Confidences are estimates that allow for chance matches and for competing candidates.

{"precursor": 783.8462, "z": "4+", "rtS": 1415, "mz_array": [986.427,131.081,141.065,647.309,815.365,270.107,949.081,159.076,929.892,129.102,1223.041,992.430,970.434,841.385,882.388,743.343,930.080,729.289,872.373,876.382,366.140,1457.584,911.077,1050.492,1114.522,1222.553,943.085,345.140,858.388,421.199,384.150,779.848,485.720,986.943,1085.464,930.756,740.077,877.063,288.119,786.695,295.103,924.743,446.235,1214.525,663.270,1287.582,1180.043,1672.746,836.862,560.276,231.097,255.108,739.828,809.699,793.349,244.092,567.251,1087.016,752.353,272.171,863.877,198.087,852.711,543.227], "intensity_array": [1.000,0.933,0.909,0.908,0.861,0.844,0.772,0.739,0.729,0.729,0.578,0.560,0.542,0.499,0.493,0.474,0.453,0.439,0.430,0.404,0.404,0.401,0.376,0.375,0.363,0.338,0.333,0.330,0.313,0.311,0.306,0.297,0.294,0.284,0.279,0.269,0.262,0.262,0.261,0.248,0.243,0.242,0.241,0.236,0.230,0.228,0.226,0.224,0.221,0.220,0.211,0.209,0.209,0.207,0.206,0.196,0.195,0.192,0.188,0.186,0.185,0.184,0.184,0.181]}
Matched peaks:
  272.17 y2
  446.24 y4
  560.28 y5
  647.31 y6
  841.39 y8
  421.20 y8^2
  970.43 y9
  485.72 y9^2
  1085.46 y10
  543.23 y10^2
  1214.53 y11
  1457.58 y13
  729.29 y13^2
  793.35 y14^2
  1672.75 y15
  836.86 y15^2
  872.37 y16^2
  929.89 y17^2
  986.43 y18^2
  1050.49 y19^2
  1114.52 y21^2
  743.34 y21^3
  1222.55 y23^2
  815.37 y23^3
  858.39 y24^3
  911.08 y26^3
  930.08 y27^3
  949.08 y28^3
  159.08 b2
  288.12 b3
  345.14 b4
  663.27 y12-18^2
  863.88 y16-17^2
  141.07 b2-18
  270.11 b3-18
  384.15 b5-18
  131.08 a2
  231.10 internal TE
  244.09 internal NE
Candidates, best first:
- GTEGGSAESEGAKIDASKNEEDEGHSNSSPR: 99%
PTMs: none | Elemental formula: C122H194N40O57 | Theoretical neutral mass: 3131.3511 Da | Mass error: +1.4 ppm | Observed mass: 3131.356 Da | Order taken from the database: G1-T2, S6-A7, S9-E10, G11-A12, N19-E20, G24-H25, P30-R31

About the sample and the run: The sample is from Homo sapiens. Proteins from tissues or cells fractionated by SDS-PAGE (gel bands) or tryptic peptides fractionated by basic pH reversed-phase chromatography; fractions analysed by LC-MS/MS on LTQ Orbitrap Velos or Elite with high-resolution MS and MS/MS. Sample conditions: clinical group: histologically normal; time: fetal; material: heart; extract: basic reversed-phase peptide fractionation; method: basic reversed-phase fractionation, LTQ Orbitrap Elite; fraction: 27. How were the ions fragmented? By HCD.